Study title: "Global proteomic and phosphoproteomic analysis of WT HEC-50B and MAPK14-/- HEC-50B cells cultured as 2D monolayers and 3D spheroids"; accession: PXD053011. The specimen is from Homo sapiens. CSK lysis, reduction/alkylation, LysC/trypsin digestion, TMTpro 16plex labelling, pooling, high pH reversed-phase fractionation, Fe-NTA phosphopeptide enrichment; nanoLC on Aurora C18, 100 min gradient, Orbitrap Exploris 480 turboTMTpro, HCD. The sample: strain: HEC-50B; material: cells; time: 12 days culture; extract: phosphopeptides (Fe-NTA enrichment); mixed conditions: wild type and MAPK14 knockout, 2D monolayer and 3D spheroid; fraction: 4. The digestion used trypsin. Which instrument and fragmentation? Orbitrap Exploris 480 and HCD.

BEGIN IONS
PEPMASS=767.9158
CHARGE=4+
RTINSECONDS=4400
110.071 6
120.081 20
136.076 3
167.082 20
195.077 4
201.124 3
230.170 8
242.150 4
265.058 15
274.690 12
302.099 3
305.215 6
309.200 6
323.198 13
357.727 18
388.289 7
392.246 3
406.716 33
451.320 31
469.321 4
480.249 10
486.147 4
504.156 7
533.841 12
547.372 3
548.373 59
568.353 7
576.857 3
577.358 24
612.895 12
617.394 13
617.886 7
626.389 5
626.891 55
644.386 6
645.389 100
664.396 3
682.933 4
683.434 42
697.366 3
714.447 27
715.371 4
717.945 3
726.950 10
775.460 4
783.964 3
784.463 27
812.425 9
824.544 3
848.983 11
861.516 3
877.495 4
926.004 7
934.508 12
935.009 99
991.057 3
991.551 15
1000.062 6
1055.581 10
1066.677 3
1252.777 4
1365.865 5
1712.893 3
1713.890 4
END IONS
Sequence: (+304.21)-SK(+304.21)LESVISDEGDLQFPS(+79.97)PK(+304.21)
Certainty: very strong
Modifications: a TMTpro tag on the N-terminus, a TMTpro tag on K2, phosphorylation on S17 and a TMTpro tag on K19 | Formula: C115[13C]21H222N25[15N]6O45P | Calculated mass: 3067.6300 Da | Mass error: +1.3 ppm | Protein: Unconventional myosin-IXa (MYO9A, B2RTY4) | Taxon: Homo sapiens | Order taken from the database: none
Annotation:
| m/z | ion |
|---|---|
| 451.320 | y1 |
| 548.373 | y2 |
| 274.690 | y2^2+ |
| 715.371 | y3 |
| 812.425 | y4 |
| 406.716 | y4^2+ |
| 480.249 | y5^2+ |
| 392.246 | b1 |
| 824.544 | b2 |
| 469.321 | b3^2+ |
| 1066.677 | b4 |
| 533.841 | b4^2+ |
| 577.358 | b5^2+ |
| 1252.777 | b6 |
| 626.891 | b6^2+ |
| 1365.865 | b7 |
| 683.434 | b7^2+ |
| 726.950 | b8^2+ |
| 784.463 | b9^2+ |
| 848.983 | b10^2+ |
| 877.495 | b11^2+ |
| 935.009 | b12^2+ |
| 991.551 | b13^2+ |
| 1055.581 | b14^2+ |
| 617.394 | y3-H3PO4 |
| 697.366 | y3-H2O |
| 309.200 | y3-H3PO4^2+ |
| 714.447 | y4-H3PO4 |
| 357.727 | y4-H3PO4^2+ |
| 861.516 | y5-H3PO4 |
| 568.353 | b5-H2O^2+ |
| 617.886 | b6-H2O^2+ |
| 717.945 | b8-H2O^2+ |
| 775.460 | b9-H2O^2+ |
| 926.004 | b12-H2O^2+ |
| 201.124 | IS internal |
| 242.150 | LQ internal |
| 265.058 | PS(+79.97) internal |
| 302.099 | DEG internal |
| 120.081 | Imm-F |
| 305.215 | tag ion |